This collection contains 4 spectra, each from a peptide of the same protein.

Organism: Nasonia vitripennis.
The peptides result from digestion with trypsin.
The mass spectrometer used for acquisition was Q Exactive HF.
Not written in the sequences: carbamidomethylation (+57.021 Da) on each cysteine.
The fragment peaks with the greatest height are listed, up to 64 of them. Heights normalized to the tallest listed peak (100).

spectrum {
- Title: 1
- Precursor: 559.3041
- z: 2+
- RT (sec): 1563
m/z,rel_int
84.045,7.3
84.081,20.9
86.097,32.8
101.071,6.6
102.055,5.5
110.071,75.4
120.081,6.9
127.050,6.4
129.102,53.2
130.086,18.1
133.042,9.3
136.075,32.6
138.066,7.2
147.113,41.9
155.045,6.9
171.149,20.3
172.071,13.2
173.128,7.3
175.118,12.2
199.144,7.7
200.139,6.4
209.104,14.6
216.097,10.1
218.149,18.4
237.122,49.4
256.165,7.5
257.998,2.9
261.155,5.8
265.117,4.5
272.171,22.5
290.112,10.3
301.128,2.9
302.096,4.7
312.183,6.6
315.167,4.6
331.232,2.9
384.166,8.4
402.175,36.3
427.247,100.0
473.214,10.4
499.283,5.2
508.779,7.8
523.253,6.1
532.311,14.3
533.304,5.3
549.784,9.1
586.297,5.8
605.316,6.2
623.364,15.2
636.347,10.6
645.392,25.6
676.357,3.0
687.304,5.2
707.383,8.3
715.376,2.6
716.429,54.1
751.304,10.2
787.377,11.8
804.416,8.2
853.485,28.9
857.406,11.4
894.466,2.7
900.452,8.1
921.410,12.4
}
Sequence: TYHALSNLAK (confident, 99%)
Explained peaks: 147.113 is y1 | 218.149 is y2 | 331.232 is y3 | 532.311 is y5 | 645.392 is y6 | 716.429 is y7 | 853.485 is y8 | 427.247 is y8++ | 508.779 is y9++ | 265.117 is b2 | 402.175 is b3 | 473.214 is b4 | 586.297 is b5 | 787.377 is b7 | 900.452 is b8 | 129.102 is y1-H2O | 130.086 is y1-NH3 | 200.139 is y2-H2O | 384.166 is b3-H2O | 237.122 is a2 | 209.104 is HA internal | 301.128 is YH internal | 315.167 is LSN internal | 84.081 is imm K-NH3 | 86.097 is imm L/I | 110.071 is imm H | 136.075 is imm Y

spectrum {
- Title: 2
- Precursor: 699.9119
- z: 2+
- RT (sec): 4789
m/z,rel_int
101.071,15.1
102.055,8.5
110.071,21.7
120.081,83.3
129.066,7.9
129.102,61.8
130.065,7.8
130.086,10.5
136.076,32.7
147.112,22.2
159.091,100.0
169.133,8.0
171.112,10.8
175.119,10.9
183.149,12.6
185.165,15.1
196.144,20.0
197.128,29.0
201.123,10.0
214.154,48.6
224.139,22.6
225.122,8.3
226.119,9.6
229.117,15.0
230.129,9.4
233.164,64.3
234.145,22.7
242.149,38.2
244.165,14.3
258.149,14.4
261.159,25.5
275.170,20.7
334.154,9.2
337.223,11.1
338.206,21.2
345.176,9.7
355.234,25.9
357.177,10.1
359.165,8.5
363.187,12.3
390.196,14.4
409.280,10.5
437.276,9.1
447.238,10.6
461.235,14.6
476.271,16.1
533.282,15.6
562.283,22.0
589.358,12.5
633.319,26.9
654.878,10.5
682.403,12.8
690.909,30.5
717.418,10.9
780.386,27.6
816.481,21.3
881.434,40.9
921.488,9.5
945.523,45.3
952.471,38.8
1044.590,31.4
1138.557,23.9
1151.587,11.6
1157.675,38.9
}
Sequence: QLLVEVQLLESK (confident, 99%)
Explained peaks: 147.112 is y1 | 234.145 is y2 | 363.187 is y3 | 476.271 is y4 | 589.358 is y5 | 717.418 is y6 | 816.481 is y7 | 945.523 is y8 | 1044.590 is y9 | 1157.675 is y10 | 242.149 is b2 | 355.234 is b3 | 129.102 is y1-H2O | 130.086 is y1-NH3 | 345.176 is y3-H2O | 224.139 is b2-H2O | 225.122 is b2-NH3 | 337.223 is b3-H2O | 338.206 is b3-NH3 | 437.276 is b4-NH3 | 101.071 is a1 | 214.154 is a2 | 690.909 is prec-H2O++ | 357.177 is EVQ internal | 102.055 is imm E
Apparently also in the isolation window: LFWATFATADQK, charge 2, m/z 699.86; its peaks: 261.159 is b2 | 275.170 is y2 | 390.196 is y3 | 447.238 is b3 | 461.235 is y4 | 562.283 is y5 | 633.319 is y6 | 780.386 is y7 | 881.434 is y8 | 952.471 is y9 | 1138.557 is y10

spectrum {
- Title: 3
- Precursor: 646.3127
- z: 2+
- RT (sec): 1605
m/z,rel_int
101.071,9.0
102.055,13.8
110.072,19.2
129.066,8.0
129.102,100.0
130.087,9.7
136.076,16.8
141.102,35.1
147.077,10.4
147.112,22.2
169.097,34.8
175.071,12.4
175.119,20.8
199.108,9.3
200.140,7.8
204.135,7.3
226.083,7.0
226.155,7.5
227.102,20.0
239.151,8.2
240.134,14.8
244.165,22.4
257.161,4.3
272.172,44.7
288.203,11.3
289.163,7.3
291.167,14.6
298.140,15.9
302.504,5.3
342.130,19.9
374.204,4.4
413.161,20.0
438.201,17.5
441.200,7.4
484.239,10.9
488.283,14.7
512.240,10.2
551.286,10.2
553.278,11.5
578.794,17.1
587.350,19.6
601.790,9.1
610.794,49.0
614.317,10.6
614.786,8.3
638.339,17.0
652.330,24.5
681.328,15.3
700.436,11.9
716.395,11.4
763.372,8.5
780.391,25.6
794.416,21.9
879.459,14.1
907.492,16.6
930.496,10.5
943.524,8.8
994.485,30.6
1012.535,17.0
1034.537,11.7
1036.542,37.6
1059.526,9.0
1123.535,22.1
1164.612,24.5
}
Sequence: APEDVQTIM[+15.9949]SGK (confident, 99%)
Explained peaks: 147.112 is y1 | 204.135 is y2 | 291.167 is y3 | 438.201 is y4 | 551.286 is y5 | 652.330 is y6 | 780.391 is y7 | 879.459 is y8 | 994.485 is y9 | 1123.535 is y10 | 610.794 is y11++ | 169.097 is b2 | 298.140 is b3 | 413.161 is b4 | 512.240 is b5 | 129.102 is y1-H2O | 130.087 is y1-NH3 | 374.204 is y4-CH4SO | 716.395 is y7-CH4SO | 763.372 is y7-NH3 | 1059.526 is y10-CH4SO | 578.794 is y11-CH4SO++ | 601.790 is y11-H2O++ | 141.102 is a2 | 484.239 is a5 | 614.317 is prec-CH4SO++ | 342.130 is PED internal | 441.200 is PEDV internal | 101.071 is imm Q | 102.055 is imm E

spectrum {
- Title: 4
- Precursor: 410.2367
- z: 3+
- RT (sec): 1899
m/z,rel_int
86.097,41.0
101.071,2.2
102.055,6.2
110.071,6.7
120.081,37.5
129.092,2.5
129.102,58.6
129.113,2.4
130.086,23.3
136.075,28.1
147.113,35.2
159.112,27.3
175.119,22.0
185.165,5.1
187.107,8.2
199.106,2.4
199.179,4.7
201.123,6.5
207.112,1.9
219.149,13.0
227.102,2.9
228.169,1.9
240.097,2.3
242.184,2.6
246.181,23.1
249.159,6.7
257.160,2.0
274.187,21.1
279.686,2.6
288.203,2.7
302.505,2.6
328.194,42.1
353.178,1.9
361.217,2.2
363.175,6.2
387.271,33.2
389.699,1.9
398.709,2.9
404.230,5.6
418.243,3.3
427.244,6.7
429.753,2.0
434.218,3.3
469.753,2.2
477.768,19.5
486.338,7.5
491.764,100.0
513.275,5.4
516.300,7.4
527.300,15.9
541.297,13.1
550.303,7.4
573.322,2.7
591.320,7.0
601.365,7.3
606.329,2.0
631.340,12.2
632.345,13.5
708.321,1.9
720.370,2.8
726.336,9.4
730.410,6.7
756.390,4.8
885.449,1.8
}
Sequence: QELKEDVIVR (confident, 99%)
Explained peaks: 175.119 is y1 | 274.187 is y2 | 387.271 is y3 | 486.338 is y4 | 601.365 is y5 | 730.410 is y6 | 429.753 is y7++ | 257.160 is y2-NH3 | 240.097 is b2-H2O | 353.178 is b3-H2O | 726.336 is b6-NH3 | 363.175 is b6-H2O++ | 101.071 is a1 | 404.230 is prec-H2O+++ | 86.097 is imm L/I | 102.055 is imm E | 129.113 is imm R

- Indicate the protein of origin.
  PCI domain-containing protein (A0A7M6UV03).

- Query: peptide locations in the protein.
  QLLVEVQLLESK (165-176), TYHALSNLAK (177-186), APEDVQTIMSGK (264-275), QELKEDVIVR (312-321).

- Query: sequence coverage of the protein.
  44 of the 423 residues, or 10%.